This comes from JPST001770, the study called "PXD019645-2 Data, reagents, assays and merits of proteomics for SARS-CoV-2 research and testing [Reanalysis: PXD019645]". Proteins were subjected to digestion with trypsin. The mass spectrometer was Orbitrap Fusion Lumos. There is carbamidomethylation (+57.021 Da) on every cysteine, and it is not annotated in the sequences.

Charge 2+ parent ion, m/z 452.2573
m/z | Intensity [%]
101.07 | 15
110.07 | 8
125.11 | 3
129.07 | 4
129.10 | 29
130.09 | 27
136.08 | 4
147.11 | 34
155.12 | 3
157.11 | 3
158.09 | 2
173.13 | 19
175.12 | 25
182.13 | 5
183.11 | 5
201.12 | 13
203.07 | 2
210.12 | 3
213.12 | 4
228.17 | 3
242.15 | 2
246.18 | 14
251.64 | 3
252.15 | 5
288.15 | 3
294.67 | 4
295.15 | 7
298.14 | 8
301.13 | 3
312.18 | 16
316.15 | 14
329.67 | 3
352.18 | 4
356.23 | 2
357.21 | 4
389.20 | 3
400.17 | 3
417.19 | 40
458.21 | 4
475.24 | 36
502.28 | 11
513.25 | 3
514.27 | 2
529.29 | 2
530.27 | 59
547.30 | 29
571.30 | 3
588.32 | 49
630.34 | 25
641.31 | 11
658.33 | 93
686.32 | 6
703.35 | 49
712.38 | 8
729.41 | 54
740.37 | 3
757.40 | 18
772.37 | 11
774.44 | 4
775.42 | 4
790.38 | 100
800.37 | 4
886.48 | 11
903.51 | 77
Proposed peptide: RMEIQVK
Reliability: 0.99
Mods: none | Formula: C38H70N12O11S | Calculated monoisotopic mass: 902.5008 Da | Explained intensity: 52% | Observed mass: 902.500 Da | Order not fixed by the main ion series: R1-M2
Assignments: [(658.33, "b_5"), (903.51, "precursor"), (530.27, "b_4"), (729.41, "a_6"), (417.19, "b_3"), (147.11, "y_1"), (129.10, "y_1-H2O"), (130.09, "y_1-NH3"), (630.34, "a_5"), (757.40, "b_6"), (101.07, "imm(Q)"), (246.18, "y_2"), (502.28, "a_4"), (641.31, "b_5-NH3"), (357.21, "y_3-NH3"), (329.67, "b_5²⁺"), (513.25, "b_4-NH3"), (389.20, "a_3"), (228.17, "y_2-H2O"), (400.17, "b_3-NH3"), (740.37, "b_6-NH3"), (288.15, "b_2"), (356.23, "y_3-H2O")]